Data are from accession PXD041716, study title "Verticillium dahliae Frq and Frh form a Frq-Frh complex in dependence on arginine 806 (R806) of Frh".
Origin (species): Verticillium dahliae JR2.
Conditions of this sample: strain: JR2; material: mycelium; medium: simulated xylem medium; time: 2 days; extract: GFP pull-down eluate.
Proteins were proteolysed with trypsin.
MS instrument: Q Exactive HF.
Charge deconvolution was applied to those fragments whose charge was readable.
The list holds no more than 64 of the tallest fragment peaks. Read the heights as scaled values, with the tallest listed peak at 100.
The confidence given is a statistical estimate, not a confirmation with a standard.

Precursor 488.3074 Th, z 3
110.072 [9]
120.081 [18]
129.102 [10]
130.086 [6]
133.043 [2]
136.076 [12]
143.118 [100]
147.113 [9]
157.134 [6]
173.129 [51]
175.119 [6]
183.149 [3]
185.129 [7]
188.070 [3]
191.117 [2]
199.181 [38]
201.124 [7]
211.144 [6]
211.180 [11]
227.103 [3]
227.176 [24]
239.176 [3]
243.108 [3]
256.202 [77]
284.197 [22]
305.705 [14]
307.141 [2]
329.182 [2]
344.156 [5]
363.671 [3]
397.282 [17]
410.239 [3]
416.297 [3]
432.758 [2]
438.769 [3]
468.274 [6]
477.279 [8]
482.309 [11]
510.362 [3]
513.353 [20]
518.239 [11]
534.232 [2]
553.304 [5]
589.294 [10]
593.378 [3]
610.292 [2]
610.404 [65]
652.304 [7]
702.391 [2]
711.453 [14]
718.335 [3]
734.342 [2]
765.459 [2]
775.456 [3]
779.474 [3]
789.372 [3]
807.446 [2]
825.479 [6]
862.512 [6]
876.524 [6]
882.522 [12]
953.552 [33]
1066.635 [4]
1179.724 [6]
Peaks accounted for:
| m/z | ion |
|---|---|
| 147.113 | y1 |
| 416.297 | y3 |
| 513.353 | y4 |
| 610.404 | y5 |
| 305.705 | y5²⁺ |
| 711.453 | y6 |
| 882.522 | y8 |
| 953.552 | y9 |
| 477.279 | y9²⁺ |
| 1066.635 | y10 |
| 1179.724 | y11 |
| 284.197 | b2 |
| 397.282 | b3 |
| 510.362 | b4 |
| 129.102 | y1-H2O |
| 130.086 | y1-NH3 |
| 593.378 | y5-NH3 |
| 432.758 | y8-H2O²⁺ |
| 468.274 | y9-H2O²⁺ |
| 143.118 | a1 |
| 256.202 | a2 |
| 482.309 | precursor-H2O³⁺ |
| 157.134 | int IA-CO |
| 183.149 | int PL-CO |
| 185.129 | int IA |
| 199.181 | int IL-CO |
| 211.144 | int PL |
| 227.176 | int IL |
| 243.108 | int AGN |
| 344.156 | int AGNT |
Possible identities:
1) [+57.0215]-LILIAGNTPPLRK [0.70]